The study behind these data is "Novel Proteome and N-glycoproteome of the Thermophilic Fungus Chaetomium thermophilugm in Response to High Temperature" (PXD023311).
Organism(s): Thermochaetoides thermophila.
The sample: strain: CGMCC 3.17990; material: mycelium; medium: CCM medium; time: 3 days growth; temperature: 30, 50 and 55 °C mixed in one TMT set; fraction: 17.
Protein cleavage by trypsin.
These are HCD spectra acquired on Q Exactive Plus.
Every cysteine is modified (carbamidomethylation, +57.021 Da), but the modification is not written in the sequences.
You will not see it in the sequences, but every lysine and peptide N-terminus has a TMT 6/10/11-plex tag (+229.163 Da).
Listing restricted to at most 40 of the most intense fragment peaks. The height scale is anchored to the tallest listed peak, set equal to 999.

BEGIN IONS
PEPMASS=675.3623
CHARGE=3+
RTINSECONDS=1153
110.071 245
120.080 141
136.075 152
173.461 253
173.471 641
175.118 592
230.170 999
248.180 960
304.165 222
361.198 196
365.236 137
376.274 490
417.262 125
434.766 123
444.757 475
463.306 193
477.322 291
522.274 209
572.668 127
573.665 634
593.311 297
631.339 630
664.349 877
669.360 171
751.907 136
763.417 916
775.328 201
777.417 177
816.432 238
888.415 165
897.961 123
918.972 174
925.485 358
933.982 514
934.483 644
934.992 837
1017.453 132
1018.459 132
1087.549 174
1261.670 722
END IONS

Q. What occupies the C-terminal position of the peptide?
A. That is arginine (R).

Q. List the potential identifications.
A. YEAAVPFESPKGDR
Est. probability: 99%
Also possible: none close

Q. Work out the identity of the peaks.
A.
cleaved tag	230.170
b5	763.417
b4	664.349
y9	1261.670
y9^2+	631.339
y1	175.118
y6^2+	444.757
b13^2+	925.485
b3	593.311
y13^2+	816.432
b2	522.274
precursor-H2O^3+	669.360
imm Y	136.075
imm F	120.080
a1	365.236
y12^2+	751.907

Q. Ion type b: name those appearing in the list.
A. b2, b3, b4, b5 and b13.